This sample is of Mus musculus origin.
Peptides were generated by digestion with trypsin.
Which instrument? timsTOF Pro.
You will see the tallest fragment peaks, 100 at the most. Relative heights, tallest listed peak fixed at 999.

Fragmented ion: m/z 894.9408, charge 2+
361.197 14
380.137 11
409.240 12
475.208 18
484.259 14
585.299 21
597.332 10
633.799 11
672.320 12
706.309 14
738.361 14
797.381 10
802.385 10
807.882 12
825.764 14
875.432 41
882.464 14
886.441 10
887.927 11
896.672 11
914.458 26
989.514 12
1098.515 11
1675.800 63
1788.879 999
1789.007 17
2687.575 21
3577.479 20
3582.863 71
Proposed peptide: IPIC[+57.0215]TSEISDIQAWR
How sure: 0.90
PTMs: carbamidomethylation on C4 | Chemical formula: C78H125N21O25S | Theoretical neutral mass: 1787.8876 Da | Precursor mass error: -11.5 ppm | Bonds covered: 5 of 14 | From protein: Serine protease 52 (Prss52, Q9D9M0) | Protein's organism: Mus musculus | Observed mass: 1787.867 Da | Stretches of unproven order: P2-C4, S6-I8, S9-A13, W14-R15
Labelled peaks: 1788.879: prec; 1675.800: y14; 875.432: y7; 914.458: b8; 585.299: b5; 361.197: y2; 484.259: b4; 1098.515: b10-18; 886.441: prec-17(2+)